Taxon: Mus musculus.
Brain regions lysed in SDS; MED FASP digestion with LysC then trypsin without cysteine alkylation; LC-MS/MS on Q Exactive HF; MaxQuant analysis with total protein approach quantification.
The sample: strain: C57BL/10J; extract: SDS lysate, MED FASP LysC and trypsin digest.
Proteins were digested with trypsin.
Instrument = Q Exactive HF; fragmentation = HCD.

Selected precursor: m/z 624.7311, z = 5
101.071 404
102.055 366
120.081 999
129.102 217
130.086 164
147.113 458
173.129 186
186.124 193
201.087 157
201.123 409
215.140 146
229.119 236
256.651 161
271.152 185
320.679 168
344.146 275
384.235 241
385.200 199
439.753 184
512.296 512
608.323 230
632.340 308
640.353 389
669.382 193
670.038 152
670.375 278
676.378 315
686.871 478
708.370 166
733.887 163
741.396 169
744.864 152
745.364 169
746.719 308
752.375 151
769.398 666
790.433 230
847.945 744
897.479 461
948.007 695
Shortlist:
#1 NRLQQELDDLTVDLDHQRQIVSNLEK - 99%
Chemical formula: C131H219N41O47; Mass error: +5.9 ppm; Cleavages seen: 15 of 25; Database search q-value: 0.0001; Precursor neutral mass: 3118.619 Da; Order not fixed by the main ion series: N1-R2, H16-E25
Peak annotations: Imm-Q = 101.071; Imm-E = 102.055; y1-H2O = 129.102; y1-NH3 = 130.086; y1 = 147.113; internal TV-CO = 173.129; internal TV = 201.123; internal LT = 215.140; internal LD = 229.119; b4++ = 256.651; b2 = 271.152; b5++ = 320.679; internal LDD = 344.146; b3 = 384.235; b6++ = 385.200; b4 = 512.296; y16+++ = 632.340; b5 = 640.353; y17+++ = 670.038; y17+++ 13C = 670.375; y11++ = 676.378; y18+++ = 708.370; y12++ = 733.887; a6 = 741.396; y19+++ = 746.719; b6-NH3 = 752.375; b6 = 769.398; y13++ = 790.433; y14++ = 847.945; y15++ = 897.479; y16++ = 948.007